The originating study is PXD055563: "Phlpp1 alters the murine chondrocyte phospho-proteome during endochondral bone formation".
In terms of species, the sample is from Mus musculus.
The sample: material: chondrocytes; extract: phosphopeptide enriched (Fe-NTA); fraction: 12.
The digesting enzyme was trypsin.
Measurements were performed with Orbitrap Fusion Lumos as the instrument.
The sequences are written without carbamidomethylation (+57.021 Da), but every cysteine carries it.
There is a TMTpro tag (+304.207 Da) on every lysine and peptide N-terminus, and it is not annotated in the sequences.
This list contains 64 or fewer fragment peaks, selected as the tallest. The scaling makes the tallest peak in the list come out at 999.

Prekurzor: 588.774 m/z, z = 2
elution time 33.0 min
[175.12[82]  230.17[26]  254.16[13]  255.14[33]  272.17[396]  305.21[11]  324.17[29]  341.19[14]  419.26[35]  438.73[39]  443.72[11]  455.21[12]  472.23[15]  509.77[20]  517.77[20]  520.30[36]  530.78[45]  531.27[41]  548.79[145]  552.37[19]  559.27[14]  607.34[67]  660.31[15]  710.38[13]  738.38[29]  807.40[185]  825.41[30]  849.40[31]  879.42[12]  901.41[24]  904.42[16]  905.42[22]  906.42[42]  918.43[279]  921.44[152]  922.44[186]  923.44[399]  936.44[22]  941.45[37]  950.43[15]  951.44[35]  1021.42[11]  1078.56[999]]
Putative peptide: NTSMS(+79.97)PR
Match confidence: 0.99
Theoretical neutral mass: 1175.5331 Da
Share of listed intensity explained: 26%
Cleavages seen: 6 of 6
Protein: Ubiquitin-conjugating enzyme E2 J1 (Ube2j1, Q9JJZ4)
Fragment matches:
175.12 → y1
254.16 → y2-H2O
255.14 → y2-NH3
272.17 → y2
305.21 → tag ion
341.19 → y3-H3PO4
419.26 → b1
472.23 → y4-H3PO4
520.30 → b2
559.27 → y5-H3PO4
607.34 → b3
660.31 → y6-H3PO4
710.38 → a4
738.38 → b4
807.40 → b5-H3PO4